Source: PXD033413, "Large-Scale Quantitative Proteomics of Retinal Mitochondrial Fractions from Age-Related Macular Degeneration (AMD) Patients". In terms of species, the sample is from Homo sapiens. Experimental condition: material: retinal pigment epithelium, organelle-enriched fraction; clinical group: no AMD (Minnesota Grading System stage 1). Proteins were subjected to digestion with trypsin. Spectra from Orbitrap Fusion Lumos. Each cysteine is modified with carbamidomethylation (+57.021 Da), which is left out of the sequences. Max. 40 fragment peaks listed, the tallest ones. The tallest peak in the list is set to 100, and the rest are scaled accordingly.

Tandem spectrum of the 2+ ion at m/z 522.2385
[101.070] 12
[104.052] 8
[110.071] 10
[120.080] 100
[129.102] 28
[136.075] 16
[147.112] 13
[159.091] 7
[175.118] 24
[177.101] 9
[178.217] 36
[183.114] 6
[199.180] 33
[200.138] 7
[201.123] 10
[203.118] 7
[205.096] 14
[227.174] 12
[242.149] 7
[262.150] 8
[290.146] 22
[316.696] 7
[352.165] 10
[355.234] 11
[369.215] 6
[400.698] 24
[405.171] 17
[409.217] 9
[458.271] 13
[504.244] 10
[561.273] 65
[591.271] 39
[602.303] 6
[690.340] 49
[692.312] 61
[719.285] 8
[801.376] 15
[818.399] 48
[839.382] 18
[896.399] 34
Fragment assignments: 175.118 -> y1, 262.150 -> y2, 561.273 -> y5, 692.312 -> y6, 839.382 -> y7, 896.399 -> y8, 205.096 -> b2, 352.165 -> b3, 177.101 -> a2, 101.070 -> imm. Q, 104.052 -> imm. M, 120.080 -> imm. F
Potential peptides:
1. FGFMGNQSR - near certain, 99%
Formula: C45H66N14O13S; Calculated monoisotopic mass: 1042.4654 Da; Precursor error: -2.9 ppm; Matched intensity: 43%; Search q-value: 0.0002; Source protein: DnaJ homolog subfamily A member 2 (DNAJA2, O60884); Location: 97-105; Taxon: Homo sapiens; Observed mass: 1042.462 Da; Specificity: one end was not made by the enzyme; Residues the ladder does not order: G5-Q7